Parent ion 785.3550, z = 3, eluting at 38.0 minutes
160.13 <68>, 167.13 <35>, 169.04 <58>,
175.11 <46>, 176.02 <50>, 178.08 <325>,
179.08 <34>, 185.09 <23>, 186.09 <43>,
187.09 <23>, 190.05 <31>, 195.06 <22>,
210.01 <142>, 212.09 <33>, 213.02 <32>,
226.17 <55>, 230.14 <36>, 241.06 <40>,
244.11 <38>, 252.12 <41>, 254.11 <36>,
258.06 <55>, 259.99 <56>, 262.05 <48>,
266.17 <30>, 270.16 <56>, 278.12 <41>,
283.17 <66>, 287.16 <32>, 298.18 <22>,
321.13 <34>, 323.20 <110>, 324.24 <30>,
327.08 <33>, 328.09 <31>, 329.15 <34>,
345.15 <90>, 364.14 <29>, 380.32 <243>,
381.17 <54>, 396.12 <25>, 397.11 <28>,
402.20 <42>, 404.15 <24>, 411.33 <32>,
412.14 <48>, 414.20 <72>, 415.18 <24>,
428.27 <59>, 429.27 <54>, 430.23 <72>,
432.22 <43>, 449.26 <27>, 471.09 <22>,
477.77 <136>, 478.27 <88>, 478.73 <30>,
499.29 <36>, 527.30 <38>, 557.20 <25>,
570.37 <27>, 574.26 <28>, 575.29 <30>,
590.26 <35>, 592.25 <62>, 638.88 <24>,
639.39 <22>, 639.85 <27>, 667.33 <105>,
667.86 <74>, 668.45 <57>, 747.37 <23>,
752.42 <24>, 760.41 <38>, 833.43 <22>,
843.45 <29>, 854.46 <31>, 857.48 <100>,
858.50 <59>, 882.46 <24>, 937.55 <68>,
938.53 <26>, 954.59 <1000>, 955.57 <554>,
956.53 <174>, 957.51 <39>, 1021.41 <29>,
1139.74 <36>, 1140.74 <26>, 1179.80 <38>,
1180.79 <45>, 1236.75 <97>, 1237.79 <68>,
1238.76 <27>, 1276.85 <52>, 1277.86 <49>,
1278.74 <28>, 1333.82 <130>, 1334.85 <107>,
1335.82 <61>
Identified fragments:
175.11,y1 +R
428.27,y4 +PGV
499.29,y5 +A
857.48,y8 +PTC[Carbamidomethyl]
954.59,y9 +P
477.77,y9++
1139.74,y10 +K[Carbamidomethyl]
570.37,y10++
1236.75,y11 +P
1333.82,y12 +P
667.33,y12++
258.06,b2 +C[Carbamidomethyl]P
345.15,b3 +S
432.22,b4 +S
592.25,b5 +C[Carbamidomethyl]
1021.41,b9
411.33,y4-NH3
937.55,y9-NH3
414.20,b4-H2O
574.26,b5-H2O
230.14,a2
415.18,b4-H2O isotope
858.50,y8 isotope
938.53,y9-NH3 isotope
955.57,y9 isotope
1140.74,y10 isotope
1237.79,y11 isotope
1334.85,y12 isotope
Interpretation: C[Carbamidomethyl]PSSC[Carbamidomethyl]PATC[Carbamidomethyl]PPK[Carbamidomethyl]PPTC[Carbamidomethyl]APGVR
Chance of being right: 0.90
Modifications: carbamidomethylation on C1, carbamidomethylation on C5, carbamidomethylation on C9, carbamidomethylation on K12 and carbamidomethylation on C16; Molecular formula: C96H156N30O31S4; Bond coverage: 12 of 20; Residues the ladder does not order: C1-P2, P6-C9, P14-C16, P18-V20

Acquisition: Digestion protease: trypsin. Method used for fragmentation: HCD. Fragment tolerance: 0.5 m/z.